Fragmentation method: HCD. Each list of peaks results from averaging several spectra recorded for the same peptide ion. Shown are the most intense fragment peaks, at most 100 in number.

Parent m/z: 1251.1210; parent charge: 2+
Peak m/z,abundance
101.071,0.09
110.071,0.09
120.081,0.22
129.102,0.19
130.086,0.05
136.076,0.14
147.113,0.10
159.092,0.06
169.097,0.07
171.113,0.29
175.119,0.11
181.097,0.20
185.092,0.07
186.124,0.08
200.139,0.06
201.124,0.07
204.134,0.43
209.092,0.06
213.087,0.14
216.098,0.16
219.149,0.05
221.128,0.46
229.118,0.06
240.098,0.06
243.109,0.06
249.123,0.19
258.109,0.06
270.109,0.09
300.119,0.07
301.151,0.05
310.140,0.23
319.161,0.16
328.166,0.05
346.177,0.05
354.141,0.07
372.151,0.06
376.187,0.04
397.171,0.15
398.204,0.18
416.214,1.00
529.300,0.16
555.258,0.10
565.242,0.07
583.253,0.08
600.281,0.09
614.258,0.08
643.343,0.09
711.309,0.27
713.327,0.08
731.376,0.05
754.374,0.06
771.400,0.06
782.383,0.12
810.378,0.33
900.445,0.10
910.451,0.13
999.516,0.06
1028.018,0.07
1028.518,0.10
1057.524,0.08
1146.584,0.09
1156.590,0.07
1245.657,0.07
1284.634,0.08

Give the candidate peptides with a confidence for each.
TFPTPPDSWQVVFVEQNLPDGK
Conf.: secure
Also possible: n/a

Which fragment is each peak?
imm(Q)	101.07
imm(F)	120.08
y1-H2O	129.10
y1-NH3	130.09
y1	147.11
imm(W)	159.09
int. PD-CO	185.09
y2-H2O	186.12
int. VE-CO	201.12
y2	204.13
int. PD	213.09
a2	221.13
int. VE	229.12
int. EQ-H2O	240.10
int. QN	243.11
b2	249.12
int. EQ	258.11
int. PDG	270.11
int. PDS	300.12
y3-H2O	301.15
int. PPD	310.14
y3	319.16
b3-H2O	328.17
b3	346.18
int. EQN-H2O	354.14
int. EQN	372.15
int. FVE	376.19
int. PPDS	397.17
y4-H2O	398.20
y4	416.21
y5	529.30
int. PPDSW	583.25
int. PDSWQ	614.26
y6	643.34
int. PPDSWQ	711.31
int. PDSWQV	713.33
y7-NH3	754.37
y7	771.40
y8	900.45
y9	999.52
y18++	1028.02
y18++ 13C	1028.52
y10	1146.58
y11	1245.66

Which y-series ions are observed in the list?
y1, y2, y3, y4, y5, y6, y7, y8, y9, y10, y11 and y18.

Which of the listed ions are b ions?
b2 and b3.